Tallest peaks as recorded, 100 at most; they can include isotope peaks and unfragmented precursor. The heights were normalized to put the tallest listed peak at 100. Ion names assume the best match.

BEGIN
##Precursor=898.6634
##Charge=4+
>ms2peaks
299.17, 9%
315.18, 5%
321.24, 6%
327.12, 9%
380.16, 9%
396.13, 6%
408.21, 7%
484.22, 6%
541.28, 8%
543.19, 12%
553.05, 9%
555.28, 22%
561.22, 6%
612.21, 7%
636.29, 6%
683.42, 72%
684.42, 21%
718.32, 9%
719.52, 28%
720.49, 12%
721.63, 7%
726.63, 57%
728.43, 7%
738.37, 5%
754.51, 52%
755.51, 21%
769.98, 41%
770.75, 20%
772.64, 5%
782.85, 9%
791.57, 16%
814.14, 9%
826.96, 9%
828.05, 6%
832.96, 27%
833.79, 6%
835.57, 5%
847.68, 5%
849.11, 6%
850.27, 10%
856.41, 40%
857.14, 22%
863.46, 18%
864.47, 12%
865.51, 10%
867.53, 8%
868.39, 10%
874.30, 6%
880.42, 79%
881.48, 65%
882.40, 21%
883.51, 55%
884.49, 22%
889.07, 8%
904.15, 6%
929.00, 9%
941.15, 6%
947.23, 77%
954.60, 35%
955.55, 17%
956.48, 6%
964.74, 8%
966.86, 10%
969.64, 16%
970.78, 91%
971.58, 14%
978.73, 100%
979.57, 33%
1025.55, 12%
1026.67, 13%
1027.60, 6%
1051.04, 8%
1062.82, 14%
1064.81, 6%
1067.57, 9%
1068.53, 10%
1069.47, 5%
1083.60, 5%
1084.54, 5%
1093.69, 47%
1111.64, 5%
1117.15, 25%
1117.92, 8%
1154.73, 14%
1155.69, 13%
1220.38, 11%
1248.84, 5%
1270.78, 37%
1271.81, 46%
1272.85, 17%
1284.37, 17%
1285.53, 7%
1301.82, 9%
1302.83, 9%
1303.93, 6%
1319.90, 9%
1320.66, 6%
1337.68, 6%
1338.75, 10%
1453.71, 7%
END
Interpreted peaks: 315.18 y3+ +APK, 683.42 y7+, 754.51 y8+ +A, 883.51 y9+ +E, 954.60 y10+ +A, 1025.55 y11+ +A, 868.39 y19++, 1068.53 y23++, 929.00 b17++, 978.73 b18++ +V, 1062.82 b20++ +PA, 1220.38 b23++ +GEE, 1248.84 b24++ +G, 832.96 b24+++, 1284.37 b25++ +A, 856.41 b25+++, 1319.90 b26++ +A, 880.42 b26+++, 947.23 b28+++ +AE, 970.78 b29+++ +A, 1117.15 b34+++, 969.64 b18-H2O++, 684.42 y7+ isotope, 755.51 y8+ isotope, 884.49 y9+ isotope, 955.55 y10+ isotope
Shortlist:
* EGDEEKPEGEEVKAAEEVPAGEEGAAAEAPAAEAPK, confident, 99%
Mass error: -3.9 ppm | Explained intensity: 47% | Bond coverage: 13 of 35 | Protein match: Hyaluronan/mRNA-binding protein domain-containing protein (CHLRE_09g393358v5, A8J087) | Location: 156-191 | Species: Chlamydomonas reinhardtii | Order not fixed by the main ion series: E1-K13, A14-E17, P19-A20, G21-E23, P30-E33, P35-K36

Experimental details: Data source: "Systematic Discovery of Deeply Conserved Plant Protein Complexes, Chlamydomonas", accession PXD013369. Species: Chlamydomonas reinhardtii. Conditions of this sample: run type: fraction series; strain: UTEX 2337 (cell wall-less); material: whole cells; extract: nuclear extract (CelLytic PN kit); method: size exclusion fractionation (BioSep-SEC-s4000), Orbitrap Fusion; fraction: 34. Digestion enzyme: trypsin. Fragments were measured at unit resolution, so match them within 0.5 m/z.